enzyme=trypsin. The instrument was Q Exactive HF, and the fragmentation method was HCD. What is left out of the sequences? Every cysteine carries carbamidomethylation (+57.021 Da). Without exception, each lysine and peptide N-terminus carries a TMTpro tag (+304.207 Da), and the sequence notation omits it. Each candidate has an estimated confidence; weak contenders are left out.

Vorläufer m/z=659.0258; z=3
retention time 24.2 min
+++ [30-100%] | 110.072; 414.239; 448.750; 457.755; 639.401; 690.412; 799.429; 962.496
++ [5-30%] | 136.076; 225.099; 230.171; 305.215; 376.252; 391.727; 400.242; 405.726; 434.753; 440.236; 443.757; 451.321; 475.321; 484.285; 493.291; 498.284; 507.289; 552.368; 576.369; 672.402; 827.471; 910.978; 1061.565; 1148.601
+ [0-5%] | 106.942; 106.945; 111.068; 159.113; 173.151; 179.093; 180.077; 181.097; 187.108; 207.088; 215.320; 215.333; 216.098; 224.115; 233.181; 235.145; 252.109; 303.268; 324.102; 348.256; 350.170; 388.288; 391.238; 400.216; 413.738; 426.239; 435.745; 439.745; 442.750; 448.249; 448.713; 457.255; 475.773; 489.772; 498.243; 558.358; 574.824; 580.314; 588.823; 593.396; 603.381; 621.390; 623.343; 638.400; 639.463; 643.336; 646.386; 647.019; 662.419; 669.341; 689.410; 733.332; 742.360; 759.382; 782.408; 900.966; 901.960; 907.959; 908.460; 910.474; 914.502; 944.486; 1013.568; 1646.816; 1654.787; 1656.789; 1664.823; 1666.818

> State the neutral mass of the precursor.
Multiplying (m/z − 1.00728) by 3 gives a neutral mass of 1974.056 Da.

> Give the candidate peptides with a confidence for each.
#1 AVTNHSVYCSTK	99%

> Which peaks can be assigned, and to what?
110.07 [immonium H], 136.08 [immonium Y], 159.11 [internal SV-CO], 187.11 [internal SV], 207.09 [internal HS-H2O], 216.10 [internal TN], 224.12 [internal NH-CO], 225.10 [internal HS], 252.11 [internal NH], 305.22 [intact tag], 324.10 [internal YC], 348.26 [a1], 350.17 [internal SVY], 376.25 [b1], 400.22 [y4^2], 405.73 [b5-NH3^2], 414.24 [b5^2], 448.75 [b6-H2O^2], 451.32 [y1], 457.76 [b6^2], 475.32 [b2], 498.28 [b7-H2O^2], 507.29 [b7^2], 552.37 [y2], 558.36 [b3-H2O], 576.37 [b3], 588.82 [b8^2], 621.39 [y3-H2O], 639.40 [y3], 643.34 [y8^2], 662.42 [a4], 672.40 [b4-H2O], 690.41 [b4], 742.36 [y10-NH3^2], 782.41 [y4-NH3], 799.43 [y4], 827.47 [b5], 914.50 [b6], 944.49 [y5-H2O], 962.50 [y5], 1013.57 [b7], 1061.57 [y6], 1148.60 [y7]

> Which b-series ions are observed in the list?
b1, b2, b3, b4, b5, b6, b7 and b8.

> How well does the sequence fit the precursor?
Theoretical m/z = 659.0236, thus error = +3.3 ppm.

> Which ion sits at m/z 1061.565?
m/z 1061.565 is due to y6, that is, the last 6 residues (VYCSTK), charge 1+.